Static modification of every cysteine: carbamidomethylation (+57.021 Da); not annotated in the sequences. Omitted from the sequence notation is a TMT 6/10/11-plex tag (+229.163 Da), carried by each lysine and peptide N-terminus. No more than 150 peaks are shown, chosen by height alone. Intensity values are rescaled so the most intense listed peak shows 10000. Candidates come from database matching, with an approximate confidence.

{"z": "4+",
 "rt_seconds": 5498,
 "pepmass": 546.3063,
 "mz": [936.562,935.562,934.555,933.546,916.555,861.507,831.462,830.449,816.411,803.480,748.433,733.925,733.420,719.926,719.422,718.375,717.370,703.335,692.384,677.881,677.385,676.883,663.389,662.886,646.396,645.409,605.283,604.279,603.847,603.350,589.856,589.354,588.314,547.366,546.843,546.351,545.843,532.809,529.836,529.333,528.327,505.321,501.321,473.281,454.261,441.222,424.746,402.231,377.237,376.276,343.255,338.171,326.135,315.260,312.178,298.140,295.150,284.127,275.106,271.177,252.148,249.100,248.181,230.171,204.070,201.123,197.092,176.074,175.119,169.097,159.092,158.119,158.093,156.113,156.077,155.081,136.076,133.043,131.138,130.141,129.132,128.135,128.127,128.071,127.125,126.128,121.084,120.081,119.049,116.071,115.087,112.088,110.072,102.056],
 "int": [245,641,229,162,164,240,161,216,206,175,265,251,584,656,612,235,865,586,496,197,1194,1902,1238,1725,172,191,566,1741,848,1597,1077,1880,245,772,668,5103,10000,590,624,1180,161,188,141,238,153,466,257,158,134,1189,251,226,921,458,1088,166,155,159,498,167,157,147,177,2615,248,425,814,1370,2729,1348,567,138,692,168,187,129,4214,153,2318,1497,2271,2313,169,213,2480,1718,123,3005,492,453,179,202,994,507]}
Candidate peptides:
1. FTVDRPFLFLIYEHR 0.99
Modified residues: only the fixed ones
Error: +1.1 ppm
Cleavages seen: 10 of 14
Precursor neutral mass: 2181.196 Da
Matched peaks: immonium Y (136.076) | immonium F (120.081) | y1+ (175.119) | whole tag (230.171) | reporter ion (127.125) | reporter ion (131.138) | reporter ion (128.135) | reporter ion (129.132) | b9++ (676.883) | y4+ (604.279) | reporter ion (126.128) | b8++ (603.350) | reporter ion (130.141) | b9++ M+1 (677.385) | y2+ (312.178) | immonium H (110.072) | y5+ (717.370) | b8++ M+1 (603.847) | y1-NH3+ (158.093) | b10++ (733.420) | y4+ M+1 (605.283) | immonium E (102.056) | b4+ (692.384) | y3+ (441.222) | int(TV) (201.123) | b5++ (424.746) | b10++ M+1 (733.925) | y5+ M+1 (718.375) | y6+ (830.449) | immonium R-NH3 (112.088) | b9++ M+2 (677.881) | reporter ion (128.127) | y2-NH3+ (295.150) | b1+ (377.237) | immonium F M+1 (121.084)

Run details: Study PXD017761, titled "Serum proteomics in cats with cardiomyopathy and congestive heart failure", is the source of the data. Sample source (organism): Felis catus. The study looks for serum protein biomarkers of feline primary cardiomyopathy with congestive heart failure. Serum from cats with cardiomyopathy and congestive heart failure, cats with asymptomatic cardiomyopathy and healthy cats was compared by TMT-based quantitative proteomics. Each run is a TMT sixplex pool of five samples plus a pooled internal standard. Experimental condition: material: serum. Peptides were produced with trypsin as the protease. What were the spectra measured on? Q Exactive.